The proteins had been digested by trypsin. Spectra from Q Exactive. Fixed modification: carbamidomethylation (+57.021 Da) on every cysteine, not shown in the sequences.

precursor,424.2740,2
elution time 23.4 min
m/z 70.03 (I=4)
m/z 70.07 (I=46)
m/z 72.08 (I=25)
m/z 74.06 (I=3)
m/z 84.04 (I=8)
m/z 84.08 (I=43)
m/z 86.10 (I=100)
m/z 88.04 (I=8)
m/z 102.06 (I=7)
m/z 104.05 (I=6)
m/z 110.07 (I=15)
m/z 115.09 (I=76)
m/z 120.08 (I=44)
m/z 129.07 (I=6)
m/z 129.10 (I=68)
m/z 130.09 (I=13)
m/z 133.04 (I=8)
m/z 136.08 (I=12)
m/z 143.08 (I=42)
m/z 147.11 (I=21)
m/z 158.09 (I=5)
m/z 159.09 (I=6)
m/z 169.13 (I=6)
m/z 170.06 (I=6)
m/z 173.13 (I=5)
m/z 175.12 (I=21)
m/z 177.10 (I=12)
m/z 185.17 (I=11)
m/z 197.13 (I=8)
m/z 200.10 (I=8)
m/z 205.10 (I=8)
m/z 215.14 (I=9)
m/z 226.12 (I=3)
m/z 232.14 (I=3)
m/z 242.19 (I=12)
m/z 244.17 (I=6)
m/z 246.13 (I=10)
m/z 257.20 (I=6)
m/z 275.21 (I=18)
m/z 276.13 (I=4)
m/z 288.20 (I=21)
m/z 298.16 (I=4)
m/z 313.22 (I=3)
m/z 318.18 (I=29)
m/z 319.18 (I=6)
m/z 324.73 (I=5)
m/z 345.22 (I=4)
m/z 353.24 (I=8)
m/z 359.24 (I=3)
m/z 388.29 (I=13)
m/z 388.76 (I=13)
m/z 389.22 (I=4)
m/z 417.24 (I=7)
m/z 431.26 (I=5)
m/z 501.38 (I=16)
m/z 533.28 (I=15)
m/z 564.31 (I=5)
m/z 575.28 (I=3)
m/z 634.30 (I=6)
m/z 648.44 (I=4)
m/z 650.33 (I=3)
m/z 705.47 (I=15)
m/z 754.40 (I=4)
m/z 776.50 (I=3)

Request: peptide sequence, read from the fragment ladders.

Taking the precursor at m/z 424.2740 with its charge of 2+, we get a neutral mass of 846.533 Da.

Starting from water plus a proton (19.018), the y series reads from the C-terminus:
y1 147.11: +128.09 = K
y2 275.21: +128.10 = K
y3 388.29: +113.08 = L/I
y4 501.38: +113.09 = L/I
y5 648.44: +147.06 = F
y6 705.47: +57.03 = G
y7 776.50: +71.03 = A
How far from the last y ion to MH+? 71.04 = A

Reading the b ions from the N-terminus, with a proton (1.007) as the start:
b2 143.08: +142.07 = perhaps A + A
b3 200.10: +57.02 = G

The spectrum is assigned to AAGFLLKK, calculated mass 846.533 Da. These steps cannot tell L from I.

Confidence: 99%
Peak annotations:
immonium K-NH3: 84.08
immonium L/I: 86.10
a2: 115.09
immonium F: 120.08
int AG: 129.07
y1-H2O: 129.10
y1-NH3: 130.09
b2: 143.08
y1: 147.11
int GF-CO: 177.10
b3: 200.10
int GF: 205.10
int LK: 242.19
y2-H2O: 257.20
y2: 275.21
int AGF: 276.13
int GFL: 318.18
y5++: 324.73
y6++: 353.24
y3: 388.29
y7++: 388.76
int AGFL: 389.22
int GFLL: 431.26
y4: 501.38
y5: 648.44
y6: 705.47
y7: 776.50